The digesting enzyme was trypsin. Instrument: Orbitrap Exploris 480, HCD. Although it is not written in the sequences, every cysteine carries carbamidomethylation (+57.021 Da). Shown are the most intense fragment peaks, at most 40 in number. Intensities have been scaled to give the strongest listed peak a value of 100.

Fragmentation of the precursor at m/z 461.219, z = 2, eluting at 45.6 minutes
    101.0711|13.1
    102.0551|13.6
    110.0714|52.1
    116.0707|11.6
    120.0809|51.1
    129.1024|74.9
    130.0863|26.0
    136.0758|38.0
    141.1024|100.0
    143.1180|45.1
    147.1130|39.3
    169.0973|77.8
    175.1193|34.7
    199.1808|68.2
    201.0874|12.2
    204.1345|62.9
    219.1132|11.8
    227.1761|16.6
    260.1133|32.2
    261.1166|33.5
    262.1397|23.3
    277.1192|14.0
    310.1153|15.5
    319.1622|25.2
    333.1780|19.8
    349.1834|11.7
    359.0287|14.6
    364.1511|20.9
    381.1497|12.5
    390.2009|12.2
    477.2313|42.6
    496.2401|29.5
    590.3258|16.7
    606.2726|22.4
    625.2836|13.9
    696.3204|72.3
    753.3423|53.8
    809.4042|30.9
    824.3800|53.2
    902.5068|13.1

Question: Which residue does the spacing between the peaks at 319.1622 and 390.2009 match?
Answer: Taking the difference yields 71.0387, in agreement with alanine (A), residue mass 71.0371.

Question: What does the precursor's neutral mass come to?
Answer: 920.423 Da, which is the difference m/z − 1.00728 multiplied by 2.

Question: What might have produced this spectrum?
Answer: PAFESADGK
Confidence in the match: confident
Also possible: n/a

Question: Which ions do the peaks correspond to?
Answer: 141.1024 (a_2), 169.0973 (b_2), 129.1024 (y_1-H2O), 204.1345 (y_2), 753.3423 (y_7), 824.3800 (y_8), 120.0809 (F immonium), 477.2313 (y_5), 147.1130 (y_1), 130.0863 (y_1-NH3), 319.1622 (y_3), 606.2726 (y_6), 364.1511 (internal FES), 277.1192 (internal FE), 102.0551 (E immonium), 390.2009 (y_4), 219.1132 (internal AF)